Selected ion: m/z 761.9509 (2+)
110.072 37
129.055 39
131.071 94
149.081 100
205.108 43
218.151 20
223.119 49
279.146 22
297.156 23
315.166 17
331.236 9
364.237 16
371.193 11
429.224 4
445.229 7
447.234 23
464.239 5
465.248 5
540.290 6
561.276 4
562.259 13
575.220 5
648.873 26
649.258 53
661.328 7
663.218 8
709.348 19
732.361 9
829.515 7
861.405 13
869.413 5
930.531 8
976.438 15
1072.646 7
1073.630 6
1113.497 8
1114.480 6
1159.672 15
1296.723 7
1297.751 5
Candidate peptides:
#1 IIHSDKVQASLLAK	0.99
Mods: none
Molecular formula: C68H119N19O20
Theoretical neutral mass: 1521.8879 Da
Error: -0.4 ppm
Matched intensity: 19%
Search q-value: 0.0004
Protein match: Large ribosomal subunit protein uL4 (PF3D7_0507100, Q8I431)
Position in protein: 292-305
Protein's organism: Plasmodium falciparum
Neutral mass: 1521.887 Da
Order not shown by the fragments: D5-K6, V7-S10, A13-K14
Peak assignments: immonium H 110.072; y2+ 218.151; y3+ 331.236; b3+ 364.237; b10++ 540.290; y12++ 648.873; y8+ 829.515; y10+ 1072.646; y11+ 1159.672; y12+ 1296.723

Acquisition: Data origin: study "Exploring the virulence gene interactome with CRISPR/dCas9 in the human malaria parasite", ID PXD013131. Origin (species): Plasmodium falciparum 3D7. Sample conditions: strain: 3D7. Peptides were generated by digestion with trypsin. Fragmentation was carried out by HCD, with Q Exactive HF-X as the instrument.